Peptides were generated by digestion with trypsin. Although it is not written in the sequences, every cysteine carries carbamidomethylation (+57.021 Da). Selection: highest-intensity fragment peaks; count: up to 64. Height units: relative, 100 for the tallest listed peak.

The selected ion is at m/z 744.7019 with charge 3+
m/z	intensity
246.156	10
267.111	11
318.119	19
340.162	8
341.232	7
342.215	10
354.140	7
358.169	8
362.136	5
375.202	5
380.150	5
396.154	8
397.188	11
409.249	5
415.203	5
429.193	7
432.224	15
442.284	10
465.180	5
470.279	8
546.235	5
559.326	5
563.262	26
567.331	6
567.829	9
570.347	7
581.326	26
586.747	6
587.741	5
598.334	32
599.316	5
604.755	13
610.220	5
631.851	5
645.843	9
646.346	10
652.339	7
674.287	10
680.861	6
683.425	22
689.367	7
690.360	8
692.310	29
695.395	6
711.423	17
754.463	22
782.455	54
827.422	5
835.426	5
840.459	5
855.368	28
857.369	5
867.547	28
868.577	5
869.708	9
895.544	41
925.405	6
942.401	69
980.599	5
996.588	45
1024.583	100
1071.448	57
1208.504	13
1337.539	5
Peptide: LAREQLALEHESYEMGEAR [99%]
PTMs: none | Elemental formula: C94H150N28O33S | Error: +8.9 ppm | Backbone bonds with an ion: 15 of 18 | Order taken from the database: L1-R3, A18-R19
Fragment matches:
246.156	10	y2
267.111	11	int EH
318.119	19	n/a
340.162	8	n/a
341.232	7	b3
342.215	10	n/a
354.140	7	int HES
358.169	8	y3-NH3
362.136	5	int ESY-H2O
375.202	5	y3
380.150	5	int ESY
396.154	8	int EHE
397.188	11	n/a
409.249	5	n/a
415.203	5	y4-NH3
429.193	7	n/a
432.224	15	y4
442.284	10	n/a
465.180	5	n/a
470.279	8	b4
546.235	5	y5-NH3
559.326	5	n/a
563.262	26	y5
567.331	6	n/a
567.829	9	n/a
570.347	7	n/a
581.326	26	b10^2
586.747	6	n/a
587.741	5	n/a
598.334	32	b5
599.316	5	n/a
604.755	13	y10^2
610.220	5	n/a
631.851	5	n/a
645.843	9	b11^2
646.346	10	b11^2 iso1
652.339	7	n/a
674.287	10	y6-H2O
680.861	6	b12-NH3^2
683.425	22	a6
689.367	7	b12^2
690.360	8	n/a
692.310	29	y6
695.395	6	n/a
711.423	17	b6
754.463	22	a7
782.455	54	b7
827.422	5	n/a
835.426	5	b14^2
840.459	5	n/a
855.368	28	y7
857.369	5	n/a
867.547	28	a8
868.577	5	n/a
869.708	9	n/a
895.544	41	b8
925.405	6	n/a
942.401	69	y8
980.599	5	n/a
996.588	45	a9
1024.583	100	b9
1071.448	57	y9
1208.504	13	y10
1337.539	5	y11